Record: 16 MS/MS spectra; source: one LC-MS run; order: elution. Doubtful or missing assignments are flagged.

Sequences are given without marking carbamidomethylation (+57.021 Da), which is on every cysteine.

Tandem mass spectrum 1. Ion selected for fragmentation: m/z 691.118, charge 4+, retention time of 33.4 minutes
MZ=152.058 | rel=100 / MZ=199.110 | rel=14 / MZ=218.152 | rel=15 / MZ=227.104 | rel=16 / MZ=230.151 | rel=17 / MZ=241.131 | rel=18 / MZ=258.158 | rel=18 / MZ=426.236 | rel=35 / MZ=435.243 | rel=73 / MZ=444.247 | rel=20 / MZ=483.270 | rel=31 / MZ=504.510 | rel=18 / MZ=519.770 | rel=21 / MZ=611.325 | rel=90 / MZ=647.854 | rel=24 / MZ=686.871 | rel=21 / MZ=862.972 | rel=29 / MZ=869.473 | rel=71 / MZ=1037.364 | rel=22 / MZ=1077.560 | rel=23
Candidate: TRPQQPTQTAETKPEAKPEAKPEAK - fairly confident, 90%
PTMs: none
Chemical formula: C118H197N35O41
Theoretical neutral mass: 2760.4406 Da
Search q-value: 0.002
Peak labels:
y2 218.152
y4 444.247
y8 869.473
y8++ 435.243
y12++ 647.854
b2 258.158
b4 483.270
b5 611.325
b9++ 519.770
y4-H2O 426.236
b2-NH3 241.131
p-NH3++++ 686.871
int PT 199.110
int PE 227.104
int TK 230.151

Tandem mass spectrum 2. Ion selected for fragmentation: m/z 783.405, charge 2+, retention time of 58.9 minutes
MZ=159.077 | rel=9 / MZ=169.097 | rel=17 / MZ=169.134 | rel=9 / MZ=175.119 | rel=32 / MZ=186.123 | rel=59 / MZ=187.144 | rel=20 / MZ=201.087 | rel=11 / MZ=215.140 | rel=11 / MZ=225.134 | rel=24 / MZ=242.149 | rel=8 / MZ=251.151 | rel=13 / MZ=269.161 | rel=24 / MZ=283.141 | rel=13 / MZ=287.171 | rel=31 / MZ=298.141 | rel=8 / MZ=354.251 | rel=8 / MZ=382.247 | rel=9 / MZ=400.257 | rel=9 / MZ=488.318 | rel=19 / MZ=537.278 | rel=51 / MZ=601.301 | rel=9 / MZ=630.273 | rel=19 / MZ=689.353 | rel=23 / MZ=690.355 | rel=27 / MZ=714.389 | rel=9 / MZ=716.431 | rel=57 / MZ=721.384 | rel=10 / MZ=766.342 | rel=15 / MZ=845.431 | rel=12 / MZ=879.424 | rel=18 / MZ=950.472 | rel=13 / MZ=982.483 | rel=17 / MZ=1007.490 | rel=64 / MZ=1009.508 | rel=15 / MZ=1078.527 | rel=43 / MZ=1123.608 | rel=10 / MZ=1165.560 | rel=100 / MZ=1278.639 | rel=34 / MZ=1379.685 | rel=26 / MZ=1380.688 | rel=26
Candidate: GKTISAGALNDAYQR picked at isotope +1 - confident, 99%
PTMs: none
Chemical formula: C66H109N21O23
Theoretical neutral mass: 1563.8005 Da
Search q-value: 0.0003
Peak labels:
y1 175.119
y4 537.278
y6 766.342
y7 879.424
y8 950.472
y9 1007.490
y10 1078.527
y11 1165.560
y12 1278.639
y13 1379.685
y13++ 690.355
b2 186.123
b3 287.171
b4 400.257
b2-NH3 169.097
b3-H2O 269.161
b4-H2O 382.247
int SA 159.077
int TI-CO 187.144
int TI 215.140
int GAL 242.149
y13 isotope 1380.688

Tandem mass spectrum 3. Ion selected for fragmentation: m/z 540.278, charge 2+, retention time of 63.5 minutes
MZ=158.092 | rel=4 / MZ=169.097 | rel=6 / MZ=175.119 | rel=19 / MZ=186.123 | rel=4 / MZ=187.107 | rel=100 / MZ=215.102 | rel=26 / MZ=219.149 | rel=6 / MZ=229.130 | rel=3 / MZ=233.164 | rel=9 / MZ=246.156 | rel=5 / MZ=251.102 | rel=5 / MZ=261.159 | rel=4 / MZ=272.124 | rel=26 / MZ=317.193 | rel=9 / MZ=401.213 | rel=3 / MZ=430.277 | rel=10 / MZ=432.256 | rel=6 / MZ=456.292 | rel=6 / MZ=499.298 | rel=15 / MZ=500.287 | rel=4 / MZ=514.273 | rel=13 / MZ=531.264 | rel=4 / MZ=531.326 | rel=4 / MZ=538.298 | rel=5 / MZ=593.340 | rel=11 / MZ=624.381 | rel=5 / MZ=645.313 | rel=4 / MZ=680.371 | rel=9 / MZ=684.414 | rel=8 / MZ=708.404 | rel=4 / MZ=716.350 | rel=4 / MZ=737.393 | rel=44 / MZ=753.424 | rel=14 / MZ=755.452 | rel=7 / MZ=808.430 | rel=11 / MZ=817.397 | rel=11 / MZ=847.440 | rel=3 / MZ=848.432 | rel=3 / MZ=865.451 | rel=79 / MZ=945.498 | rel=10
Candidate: DVGAGSYLAAR - confident, 99%
PTMs: none
Chemical formula: C46H74N14O16
Theoretical neutral mass: 1078.5407 Da
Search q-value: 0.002
Peak labels:
y1 175.119
y2 246.156
y3 317.193
y4 430.277
y5 593.340
y6 680.371
y7 737.393
y8 808.430
y9 865.451
b2 215.102
b3 272.124
y1-NH3 158.092
y2-NH3 229.130
y9-H2O 847.440
y9-NH3 848.432
a2 187.107
int SY 251.102

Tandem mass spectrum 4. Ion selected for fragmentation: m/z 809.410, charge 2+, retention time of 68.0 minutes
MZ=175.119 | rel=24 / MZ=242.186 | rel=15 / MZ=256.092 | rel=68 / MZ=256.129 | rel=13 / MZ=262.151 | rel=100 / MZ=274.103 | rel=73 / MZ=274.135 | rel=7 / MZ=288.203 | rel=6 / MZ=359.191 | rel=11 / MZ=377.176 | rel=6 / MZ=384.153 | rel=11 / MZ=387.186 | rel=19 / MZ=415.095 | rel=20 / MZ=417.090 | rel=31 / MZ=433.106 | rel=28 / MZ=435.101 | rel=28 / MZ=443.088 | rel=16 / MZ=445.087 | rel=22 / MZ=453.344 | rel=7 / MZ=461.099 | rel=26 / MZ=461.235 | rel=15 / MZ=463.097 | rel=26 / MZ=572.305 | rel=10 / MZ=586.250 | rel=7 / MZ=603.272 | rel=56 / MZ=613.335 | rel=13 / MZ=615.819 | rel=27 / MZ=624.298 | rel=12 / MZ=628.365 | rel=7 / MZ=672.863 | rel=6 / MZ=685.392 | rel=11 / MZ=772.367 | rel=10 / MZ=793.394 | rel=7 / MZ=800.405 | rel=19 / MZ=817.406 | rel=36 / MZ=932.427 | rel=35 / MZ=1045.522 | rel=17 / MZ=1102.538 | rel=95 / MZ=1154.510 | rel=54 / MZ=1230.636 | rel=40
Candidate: GSEIKGLDTLPEDSR picked at isotope +1 - confident, 99%
PTMs: none
Chemical formula: C67H113N19O27
Theoretical neutral mass: 1615.8053 Da
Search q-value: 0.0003
Peak labels:
y1 175.119
y2 262.151
y3 377.176
y5 603.272
y7 817.406
y8 932.427
y9 1045.522
y10 1102.538
y11 1230.636
y11++ 615.819
b3 274.103
b4 387.186
b6 572.305
b7 685.392
b8 800.405
y5-NH3 586.250
b3-H2O 256.092
a4 359.191
int IK 242.186

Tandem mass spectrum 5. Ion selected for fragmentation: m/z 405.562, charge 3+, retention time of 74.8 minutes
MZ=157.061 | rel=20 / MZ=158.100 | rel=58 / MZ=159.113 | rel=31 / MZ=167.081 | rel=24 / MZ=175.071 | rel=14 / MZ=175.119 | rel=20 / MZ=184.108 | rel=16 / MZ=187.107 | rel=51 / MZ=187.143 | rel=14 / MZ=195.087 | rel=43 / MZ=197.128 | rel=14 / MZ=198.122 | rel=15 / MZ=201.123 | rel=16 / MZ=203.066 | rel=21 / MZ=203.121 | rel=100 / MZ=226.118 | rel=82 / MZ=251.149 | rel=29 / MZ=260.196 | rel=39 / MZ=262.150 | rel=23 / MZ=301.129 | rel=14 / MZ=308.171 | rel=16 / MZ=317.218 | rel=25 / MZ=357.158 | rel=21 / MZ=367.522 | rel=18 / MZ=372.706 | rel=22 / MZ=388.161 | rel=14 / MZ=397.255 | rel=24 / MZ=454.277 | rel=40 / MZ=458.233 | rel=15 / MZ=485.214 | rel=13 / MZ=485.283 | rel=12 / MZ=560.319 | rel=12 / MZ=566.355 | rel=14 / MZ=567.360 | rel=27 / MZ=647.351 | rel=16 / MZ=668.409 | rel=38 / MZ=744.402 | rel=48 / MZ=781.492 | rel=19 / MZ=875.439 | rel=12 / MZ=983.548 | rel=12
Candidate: MVSDLTLHGLK picked at isotope +1 - confident, 99%
PTMs: none
Chemical formula: C53H92N14O16S
Theoretical neutral mass: 1212.6536 Da
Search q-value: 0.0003
Peak labels:
y2 260.196
y3 317.218
y3++ 159.113
y4 454.277
y5 567.360
y6 668.409
y7 781.492
y9 983.548
a2 203.121
int LHG 308.171

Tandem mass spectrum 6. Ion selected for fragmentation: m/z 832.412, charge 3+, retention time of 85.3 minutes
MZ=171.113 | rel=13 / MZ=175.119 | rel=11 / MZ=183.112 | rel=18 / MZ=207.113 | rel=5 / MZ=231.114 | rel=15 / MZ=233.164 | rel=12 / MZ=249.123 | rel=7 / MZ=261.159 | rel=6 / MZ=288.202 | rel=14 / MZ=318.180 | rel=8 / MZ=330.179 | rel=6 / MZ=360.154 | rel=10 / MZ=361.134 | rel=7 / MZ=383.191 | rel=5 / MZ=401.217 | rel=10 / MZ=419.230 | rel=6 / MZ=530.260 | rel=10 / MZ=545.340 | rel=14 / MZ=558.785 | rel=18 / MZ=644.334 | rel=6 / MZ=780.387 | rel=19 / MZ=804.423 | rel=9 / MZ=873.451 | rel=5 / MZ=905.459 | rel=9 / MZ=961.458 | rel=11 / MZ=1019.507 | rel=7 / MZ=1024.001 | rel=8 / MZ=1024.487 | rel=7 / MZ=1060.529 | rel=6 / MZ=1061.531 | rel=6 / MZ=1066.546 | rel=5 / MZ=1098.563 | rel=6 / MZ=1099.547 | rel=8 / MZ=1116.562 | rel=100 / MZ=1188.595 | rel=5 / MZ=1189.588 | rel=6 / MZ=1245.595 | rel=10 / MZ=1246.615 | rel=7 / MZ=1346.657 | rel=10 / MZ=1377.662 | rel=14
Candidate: FLADPDHTDRLDHMLAPETAAR picked at isotope +3 - tentative, 50%
Peak labels:
y1 175.119
y6 644.334
b2 261.159
y4-NH3 401.217
y5-NH3 530.260
a2 233.164

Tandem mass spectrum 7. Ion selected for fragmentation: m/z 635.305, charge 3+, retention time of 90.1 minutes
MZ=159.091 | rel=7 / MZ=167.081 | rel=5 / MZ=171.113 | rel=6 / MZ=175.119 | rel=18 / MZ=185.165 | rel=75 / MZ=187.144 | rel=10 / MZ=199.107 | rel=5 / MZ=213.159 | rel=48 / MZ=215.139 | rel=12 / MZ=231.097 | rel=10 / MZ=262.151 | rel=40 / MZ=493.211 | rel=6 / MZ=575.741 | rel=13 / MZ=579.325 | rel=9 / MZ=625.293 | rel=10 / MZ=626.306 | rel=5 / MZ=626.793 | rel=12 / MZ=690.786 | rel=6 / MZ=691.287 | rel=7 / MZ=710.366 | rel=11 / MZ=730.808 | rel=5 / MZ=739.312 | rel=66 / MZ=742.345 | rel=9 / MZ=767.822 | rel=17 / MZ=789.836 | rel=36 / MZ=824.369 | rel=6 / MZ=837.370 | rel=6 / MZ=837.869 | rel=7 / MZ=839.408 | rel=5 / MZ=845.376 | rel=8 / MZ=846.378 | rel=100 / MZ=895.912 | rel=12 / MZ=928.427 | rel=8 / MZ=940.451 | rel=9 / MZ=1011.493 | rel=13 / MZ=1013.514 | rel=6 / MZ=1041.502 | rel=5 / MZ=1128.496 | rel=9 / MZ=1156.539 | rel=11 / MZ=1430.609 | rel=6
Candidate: LVITPTEPGEGYSFESR with a sodium ion in place of a proton (+21.982 Da); the site is not settled - fairly confident, 90%
Peak labels:
y1 175.119
y2 262.151
y5 625.293
y7 845.376
y10 1128.496
y12++ 690.786
y13++ 739.312
y14++ 789.836
y15++ 846.378
y16++ 895.912
b2 213.159
y15-H2O++ 837.370
y15-NH3++ 837.869
a2 185.165
int TP-CO 171.113
int IT-CO 187.144
int TP 199.107
int IT 215.139
y12++ isotope 691.287

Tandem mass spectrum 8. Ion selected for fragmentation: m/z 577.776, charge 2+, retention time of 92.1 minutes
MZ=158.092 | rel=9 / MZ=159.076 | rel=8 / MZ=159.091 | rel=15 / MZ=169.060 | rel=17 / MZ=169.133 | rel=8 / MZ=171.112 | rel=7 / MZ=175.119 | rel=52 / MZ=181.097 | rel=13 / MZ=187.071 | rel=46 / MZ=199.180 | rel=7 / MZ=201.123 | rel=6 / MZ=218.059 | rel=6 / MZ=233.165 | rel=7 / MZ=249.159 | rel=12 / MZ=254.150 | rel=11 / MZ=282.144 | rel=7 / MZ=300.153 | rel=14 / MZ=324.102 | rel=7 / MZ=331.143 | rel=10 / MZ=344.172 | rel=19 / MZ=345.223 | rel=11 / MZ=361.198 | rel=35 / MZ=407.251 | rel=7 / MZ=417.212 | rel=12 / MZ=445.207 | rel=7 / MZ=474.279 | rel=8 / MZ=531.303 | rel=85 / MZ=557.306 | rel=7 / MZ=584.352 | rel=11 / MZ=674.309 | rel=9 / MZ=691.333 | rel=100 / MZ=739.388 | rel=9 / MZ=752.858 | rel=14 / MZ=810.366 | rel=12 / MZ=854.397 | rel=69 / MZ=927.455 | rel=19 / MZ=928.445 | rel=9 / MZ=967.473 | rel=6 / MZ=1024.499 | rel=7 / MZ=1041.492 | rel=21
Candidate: EGLYCGIWR picked at isotope +1 - confident, 99%
PTMs: only the fixed ones
Chemical formula: C52H76N14O14S
Theoretical neutral mass: 1152.5386 Da
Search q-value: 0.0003
Peak labels:
y1 175.119
y2 361.198
y3 474.279
y4 531.303
y5 691.333
y6 854.397
y7 967.473
y8 1024.499
b2 187.071
b3 300.153
y1-NH3 158.092
y2-NH3 344.172
y5-NH3 674.309
b2-H2O 169.060
b3-H2O 282.144
b4-H2O 445.207
a2 159.076
int GL 171.112
int CG 218.059
int YC 324.102
int CGI 331.143
W immonium 159.091

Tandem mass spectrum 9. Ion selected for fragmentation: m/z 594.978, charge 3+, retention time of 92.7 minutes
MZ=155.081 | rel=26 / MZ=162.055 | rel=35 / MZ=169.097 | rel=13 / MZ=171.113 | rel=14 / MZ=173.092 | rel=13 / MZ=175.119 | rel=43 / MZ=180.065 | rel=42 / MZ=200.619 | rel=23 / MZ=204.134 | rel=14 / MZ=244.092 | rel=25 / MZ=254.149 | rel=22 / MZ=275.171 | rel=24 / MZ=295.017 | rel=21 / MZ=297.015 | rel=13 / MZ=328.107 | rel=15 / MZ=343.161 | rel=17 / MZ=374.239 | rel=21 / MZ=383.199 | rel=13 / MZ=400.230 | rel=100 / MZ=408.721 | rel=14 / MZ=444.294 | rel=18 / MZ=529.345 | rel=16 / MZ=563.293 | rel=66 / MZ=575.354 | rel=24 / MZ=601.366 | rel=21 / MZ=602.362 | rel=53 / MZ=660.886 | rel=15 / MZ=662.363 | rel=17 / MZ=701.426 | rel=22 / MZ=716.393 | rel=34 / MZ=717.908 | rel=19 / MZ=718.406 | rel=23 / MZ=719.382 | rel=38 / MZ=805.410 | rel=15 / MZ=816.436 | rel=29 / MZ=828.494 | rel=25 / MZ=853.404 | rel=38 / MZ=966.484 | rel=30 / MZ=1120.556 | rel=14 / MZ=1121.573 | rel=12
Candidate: ATLSDHIDLPGVYPAGR picked at isotope +1 - confident, 99%
PTMs: none
Chemical formula: C79H124N22O25
Theoretical neutral mass: 1780.9108 Da
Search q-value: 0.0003
Peak labels:
y1 175.119
y4 400.230
y4++ 200.619
y5 563.293
y6 662.363
y7 719.382
y8 816.436
y8++ 408.721
b2 173.092
b8 853.404
b9 966.484
b11 1120.556
y4-NH3 383.199
b2-H2O 155.081
int PA 169.097
int PGV 254.149

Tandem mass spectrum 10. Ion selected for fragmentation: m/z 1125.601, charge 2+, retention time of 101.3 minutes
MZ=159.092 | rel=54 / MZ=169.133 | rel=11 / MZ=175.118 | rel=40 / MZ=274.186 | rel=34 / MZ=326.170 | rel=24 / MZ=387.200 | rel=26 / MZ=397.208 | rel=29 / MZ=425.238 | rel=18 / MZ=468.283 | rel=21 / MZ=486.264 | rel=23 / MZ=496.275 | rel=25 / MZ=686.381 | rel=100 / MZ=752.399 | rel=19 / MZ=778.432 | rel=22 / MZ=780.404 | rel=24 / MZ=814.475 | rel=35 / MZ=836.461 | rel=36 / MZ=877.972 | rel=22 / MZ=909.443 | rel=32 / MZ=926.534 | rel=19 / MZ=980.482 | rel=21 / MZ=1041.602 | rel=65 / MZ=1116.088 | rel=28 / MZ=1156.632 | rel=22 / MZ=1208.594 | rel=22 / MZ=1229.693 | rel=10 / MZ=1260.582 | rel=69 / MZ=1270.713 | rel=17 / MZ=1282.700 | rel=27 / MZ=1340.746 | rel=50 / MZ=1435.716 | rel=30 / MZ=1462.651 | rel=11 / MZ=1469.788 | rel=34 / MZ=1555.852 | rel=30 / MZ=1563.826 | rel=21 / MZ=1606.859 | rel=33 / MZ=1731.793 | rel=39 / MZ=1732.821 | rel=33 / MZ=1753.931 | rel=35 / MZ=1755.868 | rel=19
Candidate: APVEVFHEALDNIKPSVEVR picked at isotope +1 - confident, 99%
PTMs: none
Chemical formula: C101H161N27O31
Theoretical neutral mass: 2248.1852 Da
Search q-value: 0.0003
Peak labels:
y1 175.118
y2 274.186
y6 686.381
y7 814.475
y9 1041.602
y10 1156.632
y12 1340.746
y13 1469.788
y14 1606.859
y15 1753.931
b4 397.208
b5 496.275
b7 780.404
b8 909.443
b9 980.482
b11 1208.594
b13 1435.716
b14 1563.826
a5 468.283
p-H2O++ 1116.088
int PVE 326.170
int PVEV 425.238

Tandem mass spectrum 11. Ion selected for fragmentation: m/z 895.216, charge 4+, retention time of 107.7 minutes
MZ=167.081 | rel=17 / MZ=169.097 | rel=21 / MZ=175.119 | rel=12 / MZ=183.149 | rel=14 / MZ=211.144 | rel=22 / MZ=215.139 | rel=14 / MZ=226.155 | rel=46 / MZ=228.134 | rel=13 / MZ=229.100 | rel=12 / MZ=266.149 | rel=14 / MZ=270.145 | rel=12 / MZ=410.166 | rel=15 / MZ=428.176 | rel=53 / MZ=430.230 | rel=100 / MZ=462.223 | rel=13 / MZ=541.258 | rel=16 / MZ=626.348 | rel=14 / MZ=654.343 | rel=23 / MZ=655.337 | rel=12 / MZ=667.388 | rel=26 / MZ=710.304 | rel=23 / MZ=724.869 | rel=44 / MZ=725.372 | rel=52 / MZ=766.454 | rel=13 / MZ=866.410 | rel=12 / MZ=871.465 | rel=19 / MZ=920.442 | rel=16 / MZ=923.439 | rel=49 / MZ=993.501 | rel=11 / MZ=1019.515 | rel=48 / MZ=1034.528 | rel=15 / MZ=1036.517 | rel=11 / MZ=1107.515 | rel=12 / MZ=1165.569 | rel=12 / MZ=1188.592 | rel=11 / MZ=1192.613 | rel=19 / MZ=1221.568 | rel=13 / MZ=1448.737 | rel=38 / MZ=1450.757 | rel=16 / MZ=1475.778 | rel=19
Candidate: LGVPAPATSEPATPSVPAGSDLLPPSAGDNAPLVPKAD picked at isotope +1 - tentative, 60%
Peak labels:
y4 430.230
y15 1448.737
y15++ 724.869
b13 1192.613
b16 1475.778
int PAP 266.149
int PAT 270.145
int PAGSD 428.176
int PAGSDL 541.258
y15++ isotope 725.372

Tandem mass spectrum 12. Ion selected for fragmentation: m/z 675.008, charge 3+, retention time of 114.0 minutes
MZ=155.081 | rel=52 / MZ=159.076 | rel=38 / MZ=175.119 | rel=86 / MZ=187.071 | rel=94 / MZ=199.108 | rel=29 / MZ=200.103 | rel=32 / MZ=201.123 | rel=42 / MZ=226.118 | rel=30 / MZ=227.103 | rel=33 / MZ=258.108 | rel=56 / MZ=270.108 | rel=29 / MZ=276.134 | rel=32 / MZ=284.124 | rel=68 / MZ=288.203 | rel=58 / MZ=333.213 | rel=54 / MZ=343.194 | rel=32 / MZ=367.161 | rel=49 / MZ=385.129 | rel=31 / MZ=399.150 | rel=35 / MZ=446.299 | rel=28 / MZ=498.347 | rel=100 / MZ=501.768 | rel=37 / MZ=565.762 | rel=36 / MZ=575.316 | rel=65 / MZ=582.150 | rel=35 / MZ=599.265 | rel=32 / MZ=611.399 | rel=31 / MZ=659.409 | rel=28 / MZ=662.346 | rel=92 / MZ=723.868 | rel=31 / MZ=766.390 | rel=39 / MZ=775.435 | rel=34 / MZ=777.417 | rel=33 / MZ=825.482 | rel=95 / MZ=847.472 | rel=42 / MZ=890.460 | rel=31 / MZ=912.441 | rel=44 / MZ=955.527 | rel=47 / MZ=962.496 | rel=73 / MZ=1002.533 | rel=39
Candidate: GEAFGIPGETVDGMNVLSVK picked at isotope +3 - fairly confident, 90%
PTMs: none
Chemical formula: C88H142N22O30S
Theoretical neutral mass: 2018.9983 Da
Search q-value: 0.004
Peak labels:
y3 333.213
y4 446.299
y6 659.409
y8 847.472
y9 962.496
b2 187.071
b3 258.108
a2 159.076
int AFG 276.134
int PGE 284.124
int PGETVD 599.265

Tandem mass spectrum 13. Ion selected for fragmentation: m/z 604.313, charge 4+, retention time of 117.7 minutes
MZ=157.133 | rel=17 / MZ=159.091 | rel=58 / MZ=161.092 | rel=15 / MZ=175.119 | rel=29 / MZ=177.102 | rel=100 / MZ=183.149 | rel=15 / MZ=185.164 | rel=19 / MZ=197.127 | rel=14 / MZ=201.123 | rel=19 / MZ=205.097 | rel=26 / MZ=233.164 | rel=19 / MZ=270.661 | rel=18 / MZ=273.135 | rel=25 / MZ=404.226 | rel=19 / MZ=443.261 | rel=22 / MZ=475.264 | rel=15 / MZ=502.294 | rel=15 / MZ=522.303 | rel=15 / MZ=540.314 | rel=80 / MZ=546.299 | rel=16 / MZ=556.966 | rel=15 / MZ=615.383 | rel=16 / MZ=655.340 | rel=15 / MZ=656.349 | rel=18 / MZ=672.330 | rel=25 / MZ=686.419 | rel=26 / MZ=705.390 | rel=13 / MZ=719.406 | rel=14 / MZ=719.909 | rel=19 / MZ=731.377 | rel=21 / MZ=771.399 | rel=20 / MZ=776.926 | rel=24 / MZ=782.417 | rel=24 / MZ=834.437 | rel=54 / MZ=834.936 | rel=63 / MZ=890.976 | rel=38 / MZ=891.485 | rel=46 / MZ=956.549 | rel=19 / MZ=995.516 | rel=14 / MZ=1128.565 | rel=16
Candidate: GFQNWLDDLDRLQSGKPPAGAK picked at isotope +1 - fairly confident, 90%
PTMs: none
Chemical formula: C107H165N31O33
Theoretical neutral mass: 2412.2186 Da
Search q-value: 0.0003
Peak labels:
y5 443.261
y6 540.314
y6++ 270.661
y14++ 719.406
y15++ 776.926
y16++ 834.437
y17++ 890.976
y18+++ 656.349
b2 205.097
y2-NH3 201.123
a2 177.102
W immonium 159.091
y14++ isotope 719.909
y16++ isotope 834.936
y17++ isotope 891.485

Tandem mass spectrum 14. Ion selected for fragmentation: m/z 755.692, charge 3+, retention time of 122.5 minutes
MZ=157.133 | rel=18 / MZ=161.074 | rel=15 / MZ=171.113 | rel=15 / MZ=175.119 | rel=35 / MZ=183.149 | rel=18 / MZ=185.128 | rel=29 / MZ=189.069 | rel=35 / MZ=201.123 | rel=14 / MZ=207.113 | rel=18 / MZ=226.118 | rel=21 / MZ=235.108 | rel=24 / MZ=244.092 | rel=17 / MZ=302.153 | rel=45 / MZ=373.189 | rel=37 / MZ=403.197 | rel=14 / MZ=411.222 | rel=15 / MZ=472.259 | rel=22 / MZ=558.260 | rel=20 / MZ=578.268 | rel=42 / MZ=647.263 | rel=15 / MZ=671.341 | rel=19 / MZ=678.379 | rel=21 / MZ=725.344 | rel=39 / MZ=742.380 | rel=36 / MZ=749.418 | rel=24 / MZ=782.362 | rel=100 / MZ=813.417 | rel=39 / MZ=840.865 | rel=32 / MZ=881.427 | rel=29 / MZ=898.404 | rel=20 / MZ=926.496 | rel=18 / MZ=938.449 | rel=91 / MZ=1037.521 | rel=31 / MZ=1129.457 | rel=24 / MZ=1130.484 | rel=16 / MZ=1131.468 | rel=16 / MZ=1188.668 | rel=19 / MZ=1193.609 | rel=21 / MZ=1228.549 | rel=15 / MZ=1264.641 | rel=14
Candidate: YAMSVNQDEVEALAALM[+15.9949]TYK picked at isotope +2 - leaning, 80% or YAMSVN[+0.9840]QDEVEALAALM[+15.9949]TYK picked at isotope +1 - doubtful, 5%
Peak labels for the leading candidate:
y3 411.222
y4 558.260
y5 671.341
y6 742.380
y7 813.417
y8 926.496
b2 235.108
y6-CH4SO 678.379
y6-NH3 725.344
y7-CH4SO 749.418
a2 207.113
int AALM[+15.9949] 403.197

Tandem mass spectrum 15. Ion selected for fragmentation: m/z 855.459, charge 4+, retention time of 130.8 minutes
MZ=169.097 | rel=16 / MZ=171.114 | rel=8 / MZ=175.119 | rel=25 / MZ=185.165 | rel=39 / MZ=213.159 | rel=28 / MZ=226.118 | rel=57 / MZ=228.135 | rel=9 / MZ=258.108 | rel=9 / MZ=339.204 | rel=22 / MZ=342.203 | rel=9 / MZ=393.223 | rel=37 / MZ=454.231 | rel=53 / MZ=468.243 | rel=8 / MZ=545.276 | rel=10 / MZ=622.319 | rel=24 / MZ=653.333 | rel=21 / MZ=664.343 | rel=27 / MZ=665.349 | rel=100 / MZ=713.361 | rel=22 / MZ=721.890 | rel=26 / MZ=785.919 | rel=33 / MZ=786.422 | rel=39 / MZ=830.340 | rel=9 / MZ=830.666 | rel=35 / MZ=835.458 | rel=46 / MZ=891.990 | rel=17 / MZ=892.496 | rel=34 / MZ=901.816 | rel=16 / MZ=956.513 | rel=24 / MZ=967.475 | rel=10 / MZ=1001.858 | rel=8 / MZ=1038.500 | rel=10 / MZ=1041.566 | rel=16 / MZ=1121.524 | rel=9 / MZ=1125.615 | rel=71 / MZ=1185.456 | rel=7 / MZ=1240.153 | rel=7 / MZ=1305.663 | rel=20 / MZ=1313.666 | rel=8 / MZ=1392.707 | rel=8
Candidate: LVSGGMPAPQLDPAGLELVQLPPLRSDGVDFAR picked at isotope +3 - fairly confident, 90%
PTMs: none
Chemical formula: C152H247N41O46S
Theoretical neutral mass: 3414.7970 Da
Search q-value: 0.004
Peak labels:
y1 175.119
y3 393.223
y6 664.343
y12++ 665.349
y13++ 721.890
y14++ 785.919
y15++ 835.458
y16++ 891.990
y17++ 956.513
y19++ 1041.566
y21++ 1125.615
y25+++ 901.816
b2 213.159
b6 545.276
b8 713.361
b4-H2O 339.204
a2 185.165
int PA 169.097
int GL 171.114
int PQ 226.118
int VQ 228.135
int ELV 342.203
int PQLD 454.231
int PAGLE 468.243
int PAPQLD 622.319
y14++ isotope 786.422
y16++ isotope 892.496

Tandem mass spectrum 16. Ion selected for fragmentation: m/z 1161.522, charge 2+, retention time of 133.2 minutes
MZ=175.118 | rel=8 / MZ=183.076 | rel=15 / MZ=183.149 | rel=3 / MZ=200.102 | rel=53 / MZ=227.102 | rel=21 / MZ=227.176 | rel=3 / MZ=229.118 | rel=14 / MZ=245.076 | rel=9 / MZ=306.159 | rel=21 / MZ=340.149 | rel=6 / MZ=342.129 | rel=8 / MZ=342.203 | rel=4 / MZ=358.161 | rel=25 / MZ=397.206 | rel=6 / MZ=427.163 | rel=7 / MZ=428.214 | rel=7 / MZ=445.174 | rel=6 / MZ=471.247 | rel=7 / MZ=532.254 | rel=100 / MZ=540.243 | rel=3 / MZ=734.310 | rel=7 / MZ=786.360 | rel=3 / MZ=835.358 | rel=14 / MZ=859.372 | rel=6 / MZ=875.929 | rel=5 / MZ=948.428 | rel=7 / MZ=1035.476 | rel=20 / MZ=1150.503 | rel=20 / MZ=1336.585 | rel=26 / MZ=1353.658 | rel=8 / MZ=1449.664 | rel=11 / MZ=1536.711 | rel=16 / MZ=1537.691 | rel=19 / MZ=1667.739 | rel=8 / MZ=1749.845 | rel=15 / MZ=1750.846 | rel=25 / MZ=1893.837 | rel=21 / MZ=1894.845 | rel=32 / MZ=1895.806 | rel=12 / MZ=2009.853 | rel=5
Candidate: AQLDPEMSLWDSLTSDPEMR picked at isotope +1 - confident, 99%
PTMs: none
Chemical formula: C98H153N25O36S2
Theoretical neutral mass: 2320.0351 Da
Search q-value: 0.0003
Peak labels:
y1 175.118
y2 306.159
y4 532.254
y6 734.310
y7 835.358
y9 1035.476
y10 1150.503
y11 1336.585
y12 1449.664
y13 1536.711
y14 1667.739
y16 1893.837
b2 200.102
b4 428.214
b2-NH3 183.076
int PE 227.102
int LD 229.118
int DPE 342.129
int PEMS 445.174
y16 isotope 1894.845

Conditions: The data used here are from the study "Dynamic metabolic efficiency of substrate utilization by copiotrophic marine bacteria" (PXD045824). Species listed for the study: Alteromonas macleodii and Ruegeria pomeroyi DSS-3. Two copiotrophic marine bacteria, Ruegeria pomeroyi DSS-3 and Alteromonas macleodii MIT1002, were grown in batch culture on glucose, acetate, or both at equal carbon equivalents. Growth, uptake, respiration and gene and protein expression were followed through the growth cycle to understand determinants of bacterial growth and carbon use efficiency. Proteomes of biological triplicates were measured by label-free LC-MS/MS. The sample: strain: DSS-3; material: cells; medium: acetate. The protein sample was treated with trypsin for digestion. Instrument used: Orbitrap Fusion.